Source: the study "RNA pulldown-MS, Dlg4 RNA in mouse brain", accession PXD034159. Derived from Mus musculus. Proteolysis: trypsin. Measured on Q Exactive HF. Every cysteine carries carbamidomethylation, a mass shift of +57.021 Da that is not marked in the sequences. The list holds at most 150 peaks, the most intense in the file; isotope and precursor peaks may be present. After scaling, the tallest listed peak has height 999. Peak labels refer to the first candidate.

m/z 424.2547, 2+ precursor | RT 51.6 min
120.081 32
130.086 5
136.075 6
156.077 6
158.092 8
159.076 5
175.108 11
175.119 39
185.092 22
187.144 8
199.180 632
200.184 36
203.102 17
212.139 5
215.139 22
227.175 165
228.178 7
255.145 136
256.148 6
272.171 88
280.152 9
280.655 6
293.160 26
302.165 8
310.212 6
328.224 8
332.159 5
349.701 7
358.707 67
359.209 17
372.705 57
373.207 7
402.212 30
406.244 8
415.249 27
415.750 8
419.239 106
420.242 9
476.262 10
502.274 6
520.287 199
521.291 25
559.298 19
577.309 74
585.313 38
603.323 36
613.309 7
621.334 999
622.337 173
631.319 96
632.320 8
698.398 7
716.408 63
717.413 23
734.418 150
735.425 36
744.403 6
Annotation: 175.12 -> y1, 419.24 -> y3, 520.29 -> y4, 621.33 -> y5, 734.42 -> y6, 227.18 -> b2, 328.22 -> b3, 158.09 -> y1-NH3, 402.21 -> y3-NH3, 502.27 -> y4-H2O, 603.32 -> y5-H2O, 302.17 -> y5-H2O^2, 716.41 -> y6-H2O, 358.71 -> y6-H2O^2, 310.21 -> b3-H2O, 199.18 -> a2, 415.25 -> prec-H2O^2, 175.11 -> int(TT-CO), 185.09 -> int(TT-H2O), 187.14 -> int(LT-CO), 203.10 -> int(TT), 215.14 -> int(LT), 120.08 -> F immonium, 200.18 -> a2 iso1, 228.18 -> b2 iso1, 359.21 -> y6-H2O^2 iso1, 415.75 -> prec-H2O^2 iso1, 420.24 -> y3 iso1, 521.29 -> y4 iso1, 622.34 -> y5 iso1, 717.41 -> y6-H2O iso1, 735.43 -> y6 iso1
Possible identities:
  LLTTPFR, fairly confident, 90%
  LLTTFPR, doubtful, 5%
The peaks leave doubt about the order of one residue pair.
Mods: none | Elemental formula: C40H66N10O10 | Calculated mass: 846.4963 Da | Precursor error: -1.8 ppm | Explained intensity: 82% | Protein: Plexin-B3 (Plxnb3, Q9QY40) | Observed mass: 846.495 Da | Order not fixed by the main ion series: P5-F6